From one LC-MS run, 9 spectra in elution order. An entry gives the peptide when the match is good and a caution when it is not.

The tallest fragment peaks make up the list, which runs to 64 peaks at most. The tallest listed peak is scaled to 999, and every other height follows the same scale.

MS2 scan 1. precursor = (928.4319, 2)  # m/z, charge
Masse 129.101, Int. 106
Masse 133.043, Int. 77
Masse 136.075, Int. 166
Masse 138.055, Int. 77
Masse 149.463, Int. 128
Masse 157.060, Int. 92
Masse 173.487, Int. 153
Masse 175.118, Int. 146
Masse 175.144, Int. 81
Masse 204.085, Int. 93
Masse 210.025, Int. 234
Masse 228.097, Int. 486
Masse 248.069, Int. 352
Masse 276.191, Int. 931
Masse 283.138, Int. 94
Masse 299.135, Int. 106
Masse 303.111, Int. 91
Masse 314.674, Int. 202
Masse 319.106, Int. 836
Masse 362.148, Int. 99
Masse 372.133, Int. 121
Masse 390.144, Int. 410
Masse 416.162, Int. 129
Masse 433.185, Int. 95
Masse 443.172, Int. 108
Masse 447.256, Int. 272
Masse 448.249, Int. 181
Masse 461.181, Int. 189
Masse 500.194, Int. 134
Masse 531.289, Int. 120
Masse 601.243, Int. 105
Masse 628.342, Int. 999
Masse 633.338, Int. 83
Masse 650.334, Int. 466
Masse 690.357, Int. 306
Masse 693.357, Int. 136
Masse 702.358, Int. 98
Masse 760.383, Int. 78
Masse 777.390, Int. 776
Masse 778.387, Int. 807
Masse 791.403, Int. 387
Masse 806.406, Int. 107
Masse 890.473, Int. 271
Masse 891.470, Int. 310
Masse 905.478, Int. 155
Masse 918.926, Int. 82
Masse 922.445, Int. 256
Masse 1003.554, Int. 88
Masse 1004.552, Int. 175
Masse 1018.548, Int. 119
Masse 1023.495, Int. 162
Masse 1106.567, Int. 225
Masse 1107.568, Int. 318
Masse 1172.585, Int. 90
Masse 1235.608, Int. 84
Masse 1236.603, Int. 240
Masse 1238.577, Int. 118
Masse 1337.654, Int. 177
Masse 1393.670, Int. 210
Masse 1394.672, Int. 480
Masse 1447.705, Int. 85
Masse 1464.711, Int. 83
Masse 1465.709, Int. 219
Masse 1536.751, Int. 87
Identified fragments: {"1337.654": "y14", "1394.672": "y15 +G", "1465.709": "y16 +A", "1536.751": "y17 +A", "319.106": "b3 +M(ox)GN", "390.144": "b4 +A", "461.181": "b5 +A", "129.101": "y1-H2O", "905.478": "y10-NH3", "1447.705": "y16-H2O", "760.383": "y17-NH3++", "372.133": "b4-H2O", "443.172": "b5-H2O", "500.194": "b6-H2O", "362.148": "a4", "433.185": "a5", "918.926": "p-H2O++"}
Best hit: M(ox)GNAAGSAEQPAGPTASPPK via the M+1 peak
Assignment confidence: possible

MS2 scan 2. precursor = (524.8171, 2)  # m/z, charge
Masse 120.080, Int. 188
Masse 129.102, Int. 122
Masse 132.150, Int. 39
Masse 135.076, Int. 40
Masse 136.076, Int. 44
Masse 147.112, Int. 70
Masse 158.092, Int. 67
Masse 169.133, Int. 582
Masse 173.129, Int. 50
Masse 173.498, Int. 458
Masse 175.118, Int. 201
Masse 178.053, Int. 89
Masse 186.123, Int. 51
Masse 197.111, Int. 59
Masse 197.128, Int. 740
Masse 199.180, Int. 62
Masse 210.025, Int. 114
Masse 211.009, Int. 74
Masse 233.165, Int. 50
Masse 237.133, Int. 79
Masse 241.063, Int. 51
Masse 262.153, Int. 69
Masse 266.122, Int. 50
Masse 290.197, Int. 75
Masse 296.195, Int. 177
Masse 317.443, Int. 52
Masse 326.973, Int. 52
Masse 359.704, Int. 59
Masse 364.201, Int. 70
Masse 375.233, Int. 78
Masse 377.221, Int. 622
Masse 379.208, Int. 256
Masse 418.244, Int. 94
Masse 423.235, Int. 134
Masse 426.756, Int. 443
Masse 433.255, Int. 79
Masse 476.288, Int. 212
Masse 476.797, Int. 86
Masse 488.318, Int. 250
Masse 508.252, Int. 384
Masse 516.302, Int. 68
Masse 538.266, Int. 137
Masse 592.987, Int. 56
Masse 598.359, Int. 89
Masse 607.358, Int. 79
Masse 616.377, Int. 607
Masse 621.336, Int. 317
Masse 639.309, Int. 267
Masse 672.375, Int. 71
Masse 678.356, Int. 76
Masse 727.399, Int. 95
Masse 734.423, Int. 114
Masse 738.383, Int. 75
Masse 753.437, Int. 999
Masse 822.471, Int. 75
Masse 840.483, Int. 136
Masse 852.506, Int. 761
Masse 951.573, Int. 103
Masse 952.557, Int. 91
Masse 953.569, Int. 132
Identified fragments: {"175.118": "y1 +R", "262.153": "y2 +S", "375.233": "y3 +L", "488.318": "y4 +L", "616.377": "y5 +Q", "753.437": "y6 +H", "377.221": "y6++", "852.506": "y7 +V", "426.756": "y7++", "951.573": "y8 +V", "476.288": "y8++", "197.128": "b2 +PV", "296.195": "b3 +V", "433.255": "b4 +H", "158.092": "y1-NH3", "598.359": "y5-H2O", "418.244": "y7-NH3++", "169.133": "a2", "516.302": "p-NH3++", "237.133": "internal VH", "379.208": "internal HQL"}
Best hit: PVVHQLLSR
Assignment confidence: confident
Cleavages seen: 8 of 8; Termini: one end was not made by the enzyme; Order taken from the database: none

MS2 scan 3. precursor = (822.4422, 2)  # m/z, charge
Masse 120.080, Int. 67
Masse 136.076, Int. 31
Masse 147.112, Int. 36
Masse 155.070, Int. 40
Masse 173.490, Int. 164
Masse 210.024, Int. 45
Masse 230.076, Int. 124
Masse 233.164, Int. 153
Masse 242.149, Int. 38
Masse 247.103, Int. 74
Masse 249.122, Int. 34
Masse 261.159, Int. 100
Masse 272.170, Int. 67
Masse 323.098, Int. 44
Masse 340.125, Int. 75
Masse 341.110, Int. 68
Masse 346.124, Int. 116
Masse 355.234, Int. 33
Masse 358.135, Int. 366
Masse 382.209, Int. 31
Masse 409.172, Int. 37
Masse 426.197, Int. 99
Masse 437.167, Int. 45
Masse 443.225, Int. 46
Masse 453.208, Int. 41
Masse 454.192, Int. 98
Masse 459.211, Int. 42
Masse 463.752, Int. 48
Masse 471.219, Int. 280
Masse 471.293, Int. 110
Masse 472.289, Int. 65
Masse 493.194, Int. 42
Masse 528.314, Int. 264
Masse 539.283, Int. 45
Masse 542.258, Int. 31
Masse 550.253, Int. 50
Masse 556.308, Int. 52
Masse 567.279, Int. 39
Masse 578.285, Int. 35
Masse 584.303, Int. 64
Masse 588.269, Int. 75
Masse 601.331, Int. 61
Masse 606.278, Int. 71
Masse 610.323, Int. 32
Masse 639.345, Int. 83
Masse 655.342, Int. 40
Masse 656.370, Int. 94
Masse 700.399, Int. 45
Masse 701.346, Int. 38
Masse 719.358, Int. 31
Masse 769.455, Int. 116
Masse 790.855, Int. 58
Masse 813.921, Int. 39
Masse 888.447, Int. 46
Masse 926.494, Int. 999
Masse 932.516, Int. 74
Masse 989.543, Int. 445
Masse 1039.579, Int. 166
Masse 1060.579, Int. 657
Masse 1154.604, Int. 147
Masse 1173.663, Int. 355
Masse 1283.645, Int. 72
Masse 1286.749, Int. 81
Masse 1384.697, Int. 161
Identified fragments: {"147.112": "y1 +K", "471.293": "y4 +PNI", "528.314": "y5 +G", "656.370": "y6 +Q", "769.455": "y7 +L", "932.516": "y8 +Y", "989.543": "y9 +G", "1060.579": "y10 +A", "1173.663": "y11 +I", "1286.749": "y12 +L", "230.076": "b2 +NN(deam)", "358.135": "b3 +Q", "471.219": "b4 +L", "584.303": "b5 +I", "655.342": "b6 +A", "1384.697": "b13", "639.345": "y6-NH3", "340.125": "b3-H2O", "341.110": "b3-NH3", "453.208": "b4-H2O", "454.192": "b4-NH3", "567.279": "b5-NH3", "443.225": "a4", "556.308": "a5", "813.921": "p-NH3++", "242.149": "internal QL", "355.234": "internal QLI", "382.209": "internal GPNI", "136.076": "imm Y"}
Best hit: NN(deam)QLIAGYLQGPNIK
Assignment confidence: likely
Could also be: N(deam)NQLIAGYLQGPNIK (unlikely)
The site of the modification is ambiguous.

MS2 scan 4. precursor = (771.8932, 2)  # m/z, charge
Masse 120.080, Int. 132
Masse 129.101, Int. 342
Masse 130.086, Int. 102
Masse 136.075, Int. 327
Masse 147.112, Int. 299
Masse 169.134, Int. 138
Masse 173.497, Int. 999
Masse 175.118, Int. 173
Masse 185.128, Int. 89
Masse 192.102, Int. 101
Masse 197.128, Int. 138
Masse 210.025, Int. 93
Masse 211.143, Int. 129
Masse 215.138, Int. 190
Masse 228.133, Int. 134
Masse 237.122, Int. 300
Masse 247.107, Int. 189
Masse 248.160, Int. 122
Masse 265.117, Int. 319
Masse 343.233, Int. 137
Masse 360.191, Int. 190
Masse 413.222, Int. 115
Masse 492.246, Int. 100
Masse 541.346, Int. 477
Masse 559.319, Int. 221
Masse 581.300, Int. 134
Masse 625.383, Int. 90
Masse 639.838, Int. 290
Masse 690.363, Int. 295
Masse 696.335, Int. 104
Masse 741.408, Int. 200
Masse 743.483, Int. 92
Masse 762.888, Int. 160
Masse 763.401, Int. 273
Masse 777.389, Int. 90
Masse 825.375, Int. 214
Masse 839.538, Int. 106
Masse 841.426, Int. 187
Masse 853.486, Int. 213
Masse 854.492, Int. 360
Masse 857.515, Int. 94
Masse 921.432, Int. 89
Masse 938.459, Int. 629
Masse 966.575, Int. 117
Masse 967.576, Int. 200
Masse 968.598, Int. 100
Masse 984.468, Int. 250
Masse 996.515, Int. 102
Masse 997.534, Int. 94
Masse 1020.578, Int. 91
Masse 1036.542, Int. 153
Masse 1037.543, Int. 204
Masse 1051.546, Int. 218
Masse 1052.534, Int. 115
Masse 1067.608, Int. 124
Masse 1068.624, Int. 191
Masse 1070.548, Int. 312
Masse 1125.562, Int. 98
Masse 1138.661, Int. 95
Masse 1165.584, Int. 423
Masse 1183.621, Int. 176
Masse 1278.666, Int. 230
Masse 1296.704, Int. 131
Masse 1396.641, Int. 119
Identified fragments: {"147.112": "y1 +K", "559.319": "y6", "696.335": "y7 +D(na)", "825.375": "y8 +E", "938.459": "y9 +L", "1051.546": "y10 +I", "1165.584": "y11 +N", "1278.666": "y12 +L", "639.838": "y12++", "690.363": "y13++ +T", "265.117": "b2 +YT", "492.246": "b4 +LN", "984.468": "b8", "129.101": "y1-H2O", "130.086": "y1-NH3", "921.432": "y9-NH3", "247.107": "b2-H2O", "360.191": "b3-H2O", "237.122": "a2", "762.888": "p-H2O++", "228.133": "internal IGG", "136.075": "imm Y"}
Best hit: YTLNILEDIGGGQK plus a sodium ion in place of a proton (+21.982 Da), site not determined
Assignment confidence: probable

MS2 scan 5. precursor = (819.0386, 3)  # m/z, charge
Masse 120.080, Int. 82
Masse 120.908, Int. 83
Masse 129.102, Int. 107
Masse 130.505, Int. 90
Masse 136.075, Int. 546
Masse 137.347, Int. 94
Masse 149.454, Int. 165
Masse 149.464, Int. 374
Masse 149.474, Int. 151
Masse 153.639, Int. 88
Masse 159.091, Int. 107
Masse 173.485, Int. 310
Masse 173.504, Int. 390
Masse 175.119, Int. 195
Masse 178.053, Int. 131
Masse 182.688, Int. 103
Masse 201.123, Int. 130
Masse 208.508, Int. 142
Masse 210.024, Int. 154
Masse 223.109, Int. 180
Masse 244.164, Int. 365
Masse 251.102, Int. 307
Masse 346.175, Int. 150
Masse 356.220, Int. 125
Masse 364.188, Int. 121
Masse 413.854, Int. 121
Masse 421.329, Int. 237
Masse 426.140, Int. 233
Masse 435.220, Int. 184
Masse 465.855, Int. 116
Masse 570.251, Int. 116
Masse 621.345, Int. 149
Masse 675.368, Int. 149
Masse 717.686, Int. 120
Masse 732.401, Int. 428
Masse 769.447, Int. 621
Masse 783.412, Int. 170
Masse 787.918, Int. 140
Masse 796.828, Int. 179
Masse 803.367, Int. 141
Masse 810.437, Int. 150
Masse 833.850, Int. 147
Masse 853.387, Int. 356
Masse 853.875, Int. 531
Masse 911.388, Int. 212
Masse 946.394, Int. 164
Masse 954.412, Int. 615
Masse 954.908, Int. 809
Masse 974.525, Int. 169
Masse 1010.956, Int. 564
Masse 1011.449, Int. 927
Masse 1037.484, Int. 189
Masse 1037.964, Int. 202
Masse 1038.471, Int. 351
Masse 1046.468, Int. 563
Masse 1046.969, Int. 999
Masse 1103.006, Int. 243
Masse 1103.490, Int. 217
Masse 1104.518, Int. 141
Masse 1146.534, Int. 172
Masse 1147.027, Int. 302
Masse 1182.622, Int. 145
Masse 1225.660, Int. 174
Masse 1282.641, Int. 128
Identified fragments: {"175.119": "y1 +R", "783.412": "y6", "796.828": "y13++", "853.387": "y14++ +I", "954.412": "y16++ +SD", "1010.956": "y17++ +L", "1046.468": "y18++ +A", "1103.006": "y19++ +I", "1146.534": "y20++ +S", "251.102": "b2 +YS", "364.188": "b3 +I", "435.220": "b4 +A", "1037.964": "y18-NH3++", "346.175": "b3-H2O", "223.109": "a2", "120.080": "imm F", "136.075": "imm Y", "954.908": "y16++ isotope", "1038.471": "y18-NH3++ isotope", "1046.969": "y18++ isotope", "1147.027": "y20++ isotope"}
Best hit: YSIALSDIGDNENEEYLNFAR plus a sodium ion in place of a proton (+21.982 Da), site not determined
Assignment confidence: possible

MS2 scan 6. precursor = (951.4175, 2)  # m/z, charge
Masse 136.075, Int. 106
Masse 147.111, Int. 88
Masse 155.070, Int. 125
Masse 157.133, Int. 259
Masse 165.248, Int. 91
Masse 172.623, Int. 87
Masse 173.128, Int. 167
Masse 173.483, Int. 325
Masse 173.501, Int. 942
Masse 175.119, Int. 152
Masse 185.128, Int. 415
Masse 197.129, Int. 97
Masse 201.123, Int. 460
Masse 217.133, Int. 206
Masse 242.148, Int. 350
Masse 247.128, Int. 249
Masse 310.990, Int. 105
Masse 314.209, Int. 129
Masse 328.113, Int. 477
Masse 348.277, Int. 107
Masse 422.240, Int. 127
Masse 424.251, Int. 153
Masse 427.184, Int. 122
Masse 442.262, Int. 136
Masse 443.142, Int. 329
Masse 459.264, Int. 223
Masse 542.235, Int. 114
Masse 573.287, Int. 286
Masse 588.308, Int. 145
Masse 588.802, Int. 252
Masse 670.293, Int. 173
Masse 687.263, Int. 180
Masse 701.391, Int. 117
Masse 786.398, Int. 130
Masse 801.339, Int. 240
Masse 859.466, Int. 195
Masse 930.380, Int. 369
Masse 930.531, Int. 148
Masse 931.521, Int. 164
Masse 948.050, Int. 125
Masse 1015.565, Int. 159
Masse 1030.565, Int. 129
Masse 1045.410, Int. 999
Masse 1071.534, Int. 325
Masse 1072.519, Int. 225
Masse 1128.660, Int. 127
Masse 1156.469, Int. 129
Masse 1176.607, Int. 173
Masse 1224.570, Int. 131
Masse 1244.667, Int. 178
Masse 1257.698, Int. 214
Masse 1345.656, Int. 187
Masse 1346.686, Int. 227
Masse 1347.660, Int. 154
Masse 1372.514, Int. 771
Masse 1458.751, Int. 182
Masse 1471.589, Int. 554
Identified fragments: {"247.128": "y2 +LD", "542.235": "b4", "670.293": "b5 +Q", "801.339": "b6 +M", "930.380": "b7 +E", "1045.410": "b8 +D", "1372.514": "b11 +PDD", "1471.589": "b12 +V", "328.113": "internal DPD", "427.184": "internal PDDV", "443.142": "internal DPDD"}
Best hit: C(pyrocam)RLEQMEDPDDVIALD
Assignment confidence: likely

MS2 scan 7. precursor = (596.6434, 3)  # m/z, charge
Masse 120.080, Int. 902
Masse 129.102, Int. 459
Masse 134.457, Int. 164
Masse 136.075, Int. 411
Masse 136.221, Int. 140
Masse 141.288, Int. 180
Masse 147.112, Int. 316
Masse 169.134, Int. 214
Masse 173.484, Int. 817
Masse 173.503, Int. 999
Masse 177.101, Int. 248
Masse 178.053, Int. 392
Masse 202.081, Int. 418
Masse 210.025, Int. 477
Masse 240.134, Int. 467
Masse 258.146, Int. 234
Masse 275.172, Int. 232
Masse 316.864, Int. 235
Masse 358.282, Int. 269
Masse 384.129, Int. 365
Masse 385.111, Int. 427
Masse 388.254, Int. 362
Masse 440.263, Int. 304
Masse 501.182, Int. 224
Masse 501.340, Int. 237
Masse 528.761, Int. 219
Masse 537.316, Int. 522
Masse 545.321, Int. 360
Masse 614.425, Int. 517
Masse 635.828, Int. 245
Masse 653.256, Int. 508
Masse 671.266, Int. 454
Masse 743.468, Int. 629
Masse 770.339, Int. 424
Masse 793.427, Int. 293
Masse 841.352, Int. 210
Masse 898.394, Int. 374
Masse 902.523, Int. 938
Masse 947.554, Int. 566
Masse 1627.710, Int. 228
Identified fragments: {"147.112": "y1 +K", "275.172": "y2 +Q", "388.254": "y3 +L", "501.340": "y4 +L", "614.425": "y5 +L", "743.468": "y6 +E", "947.554": "y8 +GF", "671.266": "b7", "770.339": "b8 +V", "898.394": "b10 +AG", "129.102": "y1-H2O", "258.146": "y2-NH3", "653.256": "b7-H2O", "120.080": "imm F"}
Best hit: DPQGN(deam)GTVAGFELLLQK
Assignment confidence: confident
Cleavages seen: 10 of 16; Order taken from the database: D1-T7

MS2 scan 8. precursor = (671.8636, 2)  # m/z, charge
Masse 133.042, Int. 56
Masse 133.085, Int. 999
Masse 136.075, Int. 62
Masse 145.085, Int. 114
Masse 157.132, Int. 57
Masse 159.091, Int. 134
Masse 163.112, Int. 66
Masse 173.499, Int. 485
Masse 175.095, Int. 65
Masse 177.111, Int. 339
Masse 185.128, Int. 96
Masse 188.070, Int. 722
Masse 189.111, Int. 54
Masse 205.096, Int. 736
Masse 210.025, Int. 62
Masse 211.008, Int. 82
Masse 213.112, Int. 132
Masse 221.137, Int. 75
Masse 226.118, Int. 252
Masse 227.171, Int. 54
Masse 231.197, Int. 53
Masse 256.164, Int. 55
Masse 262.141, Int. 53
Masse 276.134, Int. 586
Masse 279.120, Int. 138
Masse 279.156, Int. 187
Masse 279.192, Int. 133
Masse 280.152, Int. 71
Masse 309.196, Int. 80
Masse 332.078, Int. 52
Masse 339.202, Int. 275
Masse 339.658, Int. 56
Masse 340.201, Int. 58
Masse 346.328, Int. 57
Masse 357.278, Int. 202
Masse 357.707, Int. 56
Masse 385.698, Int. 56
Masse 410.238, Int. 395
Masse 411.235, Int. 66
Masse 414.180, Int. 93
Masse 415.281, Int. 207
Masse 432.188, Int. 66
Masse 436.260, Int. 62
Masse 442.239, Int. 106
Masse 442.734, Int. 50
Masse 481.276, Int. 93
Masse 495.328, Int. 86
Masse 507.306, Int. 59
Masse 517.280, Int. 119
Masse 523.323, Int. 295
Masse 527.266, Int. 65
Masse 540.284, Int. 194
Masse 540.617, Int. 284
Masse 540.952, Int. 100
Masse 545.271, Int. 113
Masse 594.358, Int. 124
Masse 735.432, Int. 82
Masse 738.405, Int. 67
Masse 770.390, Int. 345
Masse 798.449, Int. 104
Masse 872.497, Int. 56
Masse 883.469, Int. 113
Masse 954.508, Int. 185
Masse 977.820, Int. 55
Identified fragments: {"205.096": "y1 +W", "276.134": "y2 +A", "798.449": "y7", "432.188": "b4", "545.271": "b5 +L", "770.390": "b7 +PQ", "883.469": "b8 +L", "954.508": "b9 +A", "414.180": "b4-H2O", "527.266": "b5-H2O", "517.280": "a5", "256.164": "internal AIA", "339.202": "internal LPQ", "410.238": "internal PQLA", "523.323": "internal PQLAI", "594.358": "internal PQLAIA", "133.042": "imm C(cam)", "159.091": "imm W"}
Best hit: LGC(cam)TLPQLAIAW
Assignment confidence: confident
Cleavages seen: 7 of 11; Termini: one end was not made by the enzyme; Order taken from the database: L1-T4, P6-Q7

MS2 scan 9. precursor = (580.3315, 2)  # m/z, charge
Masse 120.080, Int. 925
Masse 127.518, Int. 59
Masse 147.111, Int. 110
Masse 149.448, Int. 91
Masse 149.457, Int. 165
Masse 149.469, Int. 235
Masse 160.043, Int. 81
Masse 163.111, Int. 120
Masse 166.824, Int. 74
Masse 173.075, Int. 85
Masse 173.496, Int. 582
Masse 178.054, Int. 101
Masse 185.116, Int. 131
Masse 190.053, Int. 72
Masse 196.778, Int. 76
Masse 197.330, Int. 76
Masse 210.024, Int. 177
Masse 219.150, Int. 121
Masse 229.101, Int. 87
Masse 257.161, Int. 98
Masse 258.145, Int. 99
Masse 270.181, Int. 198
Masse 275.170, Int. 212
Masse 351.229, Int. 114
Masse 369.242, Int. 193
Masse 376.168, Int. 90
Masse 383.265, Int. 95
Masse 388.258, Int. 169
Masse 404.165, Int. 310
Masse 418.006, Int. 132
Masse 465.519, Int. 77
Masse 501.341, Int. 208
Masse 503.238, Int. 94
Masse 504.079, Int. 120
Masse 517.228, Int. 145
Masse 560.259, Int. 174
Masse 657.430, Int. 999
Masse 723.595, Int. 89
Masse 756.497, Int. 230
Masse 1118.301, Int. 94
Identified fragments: {"147.111": "y1 +K", "275.170": "y2 +Q", "388.258": "y3 +L", "501.341": "y4 +L", "657.430": "y6 +GV", "756.497": "y7 +V", "404.165": "b3 +C(pyrocam)LF", "503.238": "b4 +V", "560.259": "b5 +G", "257.161": "y2-H2O", "258.145": "y2-NH3", "229.101": "a2", "376.168": "a3", "270.181": "internal GVL", "383.265": "internal GVLL", "120.080": "imm F"}
Best hit: C(pyrocam)LFVGVLLQK
Assignment confidence: likely

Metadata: The sample comes from Mus musculus. The proteins were cleaved with trypsin. Fragmentation by HCD; spectra measured on Orbitrap Fusion Lumos.